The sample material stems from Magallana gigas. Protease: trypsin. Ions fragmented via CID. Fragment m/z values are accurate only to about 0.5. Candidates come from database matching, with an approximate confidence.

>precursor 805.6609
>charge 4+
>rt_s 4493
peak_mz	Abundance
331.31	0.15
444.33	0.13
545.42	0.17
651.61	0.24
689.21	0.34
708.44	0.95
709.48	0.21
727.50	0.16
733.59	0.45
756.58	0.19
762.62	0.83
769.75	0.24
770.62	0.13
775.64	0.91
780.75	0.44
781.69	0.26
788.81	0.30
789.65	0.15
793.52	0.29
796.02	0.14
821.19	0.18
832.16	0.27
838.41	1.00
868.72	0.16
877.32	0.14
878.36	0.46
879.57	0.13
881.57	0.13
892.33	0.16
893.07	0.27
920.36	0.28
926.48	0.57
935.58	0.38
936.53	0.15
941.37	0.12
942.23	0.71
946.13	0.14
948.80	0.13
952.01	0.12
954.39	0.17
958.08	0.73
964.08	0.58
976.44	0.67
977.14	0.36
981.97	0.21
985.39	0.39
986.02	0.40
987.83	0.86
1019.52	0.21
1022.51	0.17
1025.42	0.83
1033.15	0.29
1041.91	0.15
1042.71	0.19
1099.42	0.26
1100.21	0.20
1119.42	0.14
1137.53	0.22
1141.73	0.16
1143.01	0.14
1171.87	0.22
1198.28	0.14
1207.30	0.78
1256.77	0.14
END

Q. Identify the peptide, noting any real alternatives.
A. LADLM(+15.99)DEHREELATLESIDSGAVYTLALK (confidence 0.99)

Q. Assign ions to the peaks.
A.
m/z 331.31: y3
m/z 444.33: y4
m/z 545.42: y5
m/z 708.44: y6
m/z 709.48: y6 iso1
m/z 733.59: b19 3+ or y14 2+
m/z 762.62: b20 3+
m/z 821.19: b14 2+
m/z 838.41: b23 3+
m/z 877.32: b15 2+
m/z 878.36: y8
m/z 926.48: b25 3+
m/z 935.58: y9
m/z 936.53: y9 iso1
m/z 941.37: b8
m/z 942.23: b16 2+
m/z 964.08: b26 3+
m/z 985.39: b17 2+
m/z 987.83: b27 3+
m/z 1022.51: y10
m/z 1025.42: b28 3+
m/z 1033.15: b18-H2O 2+
m/z 1041.91: b18 2+
m/z 1099.42: b19 2+
m/z 1137.53: y11
m/z 1143.01: b20 2+
m/z 1171.87: b21 2+
m/z 1198.28: b22-H2O 2+
m/z 1207.30: b22 2+
m/z 1256.77: b23 2+

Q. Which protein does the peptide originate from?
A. PEST proteolytic signal-containing nuclear protein (CGI_10014314, K1QHH8), residues 629 to 657 (shared; other genes: 1).

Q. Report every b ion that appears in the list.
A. b8, b14, b15, b16, b17, b18, b19, b20, b21, b22, b23, b25, b26, b27 and b28.

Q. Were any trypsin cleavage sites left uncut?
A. 1 (after R9).